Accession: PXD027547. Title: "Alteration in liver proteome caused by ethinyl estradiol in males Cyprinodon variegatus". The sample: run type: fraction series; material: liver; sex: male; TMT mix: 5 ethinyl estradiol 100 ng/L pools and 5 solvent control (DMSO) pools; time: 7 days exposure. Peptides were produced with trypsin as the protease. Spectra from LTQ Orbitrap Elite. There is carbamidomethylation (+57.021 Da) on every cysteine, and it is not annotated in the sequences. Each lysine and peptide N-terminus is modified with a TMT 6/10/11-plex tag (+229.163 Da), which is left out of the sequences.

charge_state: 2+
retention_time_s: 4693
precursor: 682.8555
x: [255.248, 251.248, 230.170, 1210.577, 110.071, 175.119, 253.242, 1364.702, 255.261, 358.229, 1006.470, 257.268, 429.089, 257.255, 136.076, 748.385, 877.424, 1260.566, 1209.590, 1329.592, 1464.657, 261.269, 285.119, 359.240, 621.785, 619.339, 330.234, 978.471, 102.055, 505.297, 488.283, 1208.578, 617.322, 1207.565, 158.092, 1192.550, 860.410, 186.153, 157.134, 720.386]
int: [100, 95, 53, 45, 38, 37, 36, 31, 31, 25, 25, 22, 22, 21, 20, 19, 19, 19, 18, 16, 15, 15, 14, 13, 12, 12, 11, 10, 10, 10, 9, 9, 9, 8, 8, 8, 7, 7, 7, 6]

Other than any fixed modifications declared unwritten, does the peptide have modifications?
No reportable modification.

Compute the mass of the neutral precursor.
Take the m/z, subtract 1.00728, multiply what remains by 2, and you get 1363.696 Da.

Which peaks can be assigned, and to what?
175.119	y1
359.240	y3
488.283	y4
617.322	y5
860.410	y7
358.229	b1
505.297	b2
619.339	b3
748.385	b4
877.424	b5
1006.470	b6
158.092	y1-NH3
330.234	a1
720.386	a4
978.471	a6
1364.702	precursor
102.055	Imm-E
230.170	tag ion

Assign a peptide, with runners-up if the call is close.
1. QFNEEEAIR (99%)

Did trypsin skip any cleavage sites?
None.

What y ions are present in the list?
y1, y3, y4, y5 and y7.

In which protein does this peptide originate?
Elongation of very long chain fatty acids protein 6 (ELOVL6, A0A3Q2G972), residues 14 to 22.